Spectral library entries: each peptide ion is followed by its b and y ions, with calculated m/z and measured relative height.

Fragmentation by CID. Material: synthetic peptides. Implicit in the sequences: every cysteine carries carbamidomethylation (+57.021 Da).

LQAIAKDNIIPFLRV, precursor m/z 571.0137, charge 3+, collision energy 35
242.150 : 0.043 (b2)
267.674 : 0.002 (y4 2+)
274.187 : 0.003 (y2)
313.187 : 0.036 (b3)
313.205 : 0.036 (b6 2+)
316.200 : 0.248 (y5 2+)
370.719 : 0.001 (b7 2+)
372.742 : 0.048 (y6 2+)
387.271 : 0.019 (y3)
426.271 : 0.039 (b4)
427.740 : 0.014 (b8 2+)
429.284 : 0.001 (y7 2+)
484.282 : 0.202 (b9 2+)
497.308 : 0.051 (b5)
534.340 : 0.037 (y4)
540.824 : 0.339 (b10 2+)
543.819 : 0.002 (y9 2+)
589.351 : 0.004 (b11 2+)
607.866 : 0.004 (y10 2+)
625.403 : 0.011 (b6)
631.393 : 1.000 (y5)
643.385 : 0.037 (y11 2+)
662.885 : 0.002 (b12 2+)
699.927 : 0.063 (y12 2+)
719.427 : 0.002 (b13 2+)
735.446 : 0.213 (y13 2+)
740.430 : 0.002 (b7)
744.477 : 0.052 (y6)
797.477 : 0.005 (b14 2+)
799.475 : 0.003 (y14 2+)
854.473 : 0.012 (b8)
857.561 : 0.002 (y7)
967.557 : 0.208 (b9)
971.604 : 0.001 (y8)
1080.641 : 0.079 (b10)
1086.631 : 0.001 (y9)
1214.726 : 0.001 (y10)

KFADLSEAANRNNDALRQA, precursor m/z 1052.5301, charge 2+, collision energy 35
347.208 : 0.008 (b3)
374.215 : 0.013 (y3)
462.235 : 0.018 (b4)
467.237 : 0.001 (b9 2+)
487.299 : 0.043 (y4)
524.259 : 0.004 (b10 2+)
529.279 : 0.006 (y9 2+)
558.336 : 0.545 (y5)
575.319 : 0.011 (b5)
586.300 : 0.006 (y10 2+)
602.309 : 0.002 (b11 2+)
621.819 : 0.007 (y11 2+)
657.337 : 0.094 (y12 2+)
659.331 : 0.003 (b12 2+)
662.351 : 0.004 (b6)
673.363 : 0.026 (y6)
716.352 : 0.007 (b13 2+)
765.374 : 0.029 (y14 2+)
787.406 : 0.026 (y7)
791.393 : 0.042 (b7)
809.384 : 0.014 (b15 2+)
821.916 : 1.000 (y15 2+)
862.430 : 0.029 (b8)
865.926 : 0.009 (b16 2+)
879.430 : 0.058 (y16 2+)
901.449 : 0.062 (y8)
914.948 : 0.038 (y17 2+)
933.468 : 0.015 (b9)
943.977 : 0.177 (b17 2+)
988.483 : 0.075 (y18 2+)
1008.006 : 0.158 (b18 2+)
1047.510 : 0.001 (b10)
1057.550 : 0.004 (y9)
1171.593 : 0.005 (y10)
1203.612 : 0.029 (b11)
1242.630 : 0.015 (y11)
1313.667 : 0.049 (y12)
1317.655 : 0.016 (b12)
1431.698 : 0.020 (b13)
1442.709 : 0.003 (y13)
1529.741 : 0.089 (y14)
1546.724 : 0.416 (b14)
1617.762 : 0.010 (b15)
1642.826 : 0.006 (y15)
1730.846 : 0.010 (b16)
1828.890 : 0.001 (y17)

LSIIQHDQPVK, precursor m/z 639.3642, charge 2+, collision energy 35
201.123 : 0.049 (b2)
246.181 : 0.029 (y2)
314.207 : 0.144 (b3)
343.234 : 0.406 (y3)
346.708 : 0.003 (b6 2+)
362.193 : 0.026 (y6 2+)
404.222 : 0.016 (b7 2+)
426.222 : 0.018 (y7 2+)
427.292 : 0.111 (b4)
468.251 : 0.028 (b8 2+)
471.293 : 0.320 (y4)
482.764 : 0.396 (y8 2+)
516.777 : 0.100 (b9 2+)
539.306 : 0.696 (y9 2+)
555.350 : 0.071 (b5)
566.311 : 0.065 (b10 2+)
582.822 : 0.372 (y10 2+)
586.320 : 0.301 (y5)
692.409 : 0.172 (b6)
723.378 : 0.931 (y6)
807.436 : 1.000 (b7)
851.437 : 0.806 (y7)
935.495 : 0.721 (b8)
964.521 : 0.530 (y8)
1032.547 : 0.034 (b9)
1077.605 : 0.078 (y9)
1131.616 : 0.473 (b10)
1164.637 : 0.016 (y10)